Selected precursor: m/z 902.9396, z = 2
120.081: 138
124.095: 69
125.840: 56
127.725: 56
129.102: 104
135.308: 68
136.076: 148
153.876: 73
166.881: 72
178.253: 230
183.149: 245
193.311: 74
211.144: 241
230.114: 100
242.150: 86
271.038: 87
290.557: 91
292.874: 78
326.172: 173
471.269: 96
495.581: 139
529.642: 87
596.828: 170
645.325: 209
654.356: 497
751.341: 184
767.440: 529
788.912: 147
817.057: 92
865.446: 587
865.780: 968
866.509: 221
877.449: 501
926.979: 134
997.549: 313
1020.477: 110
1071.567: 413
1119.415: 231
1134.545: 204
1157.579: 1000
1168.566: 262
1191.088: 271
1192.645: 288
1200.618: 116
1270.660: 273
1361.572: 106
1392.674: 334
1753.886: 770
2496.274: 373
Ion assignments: [(1157.579, "y_11"), (767.440, "y_8"), (654.356, "y_7"), (997.549, "y_10"), (1270.660, "y_12"), (866.509, "y_9"), (120.081, "imm. F"), (242.150, "y_2")]
Best candidate: FDTGNLC[Carbamidomethyl]MVIGGANLGR[Label:13C(6)15N(4)] (prob. 0.90)
Modified residues: carbamidomethylation on C7 and a heavy SILAC label on R17
Monoisotopic mass: 1803.8635 Da
Precursor error: +0.6 ppm
Bonds covered: 7 of 16
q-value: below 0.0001
Protein's organism: Homo sapiens
Measured neutral mass: 1803.865 Da
Order not shown by the fragments: F1-N5, G11-L15, G16-R17

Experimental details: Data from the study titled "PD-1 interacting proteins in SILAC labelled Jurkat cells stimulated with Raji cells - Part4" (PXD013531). The origin of the sample is Homo sapiens. The peptides result from digestion with trypsin. Instrument of acquisition: Orbitrap Fusion Lumos. Fragment peaks have been charge-reduced to 1+ wherever their charge could be determined.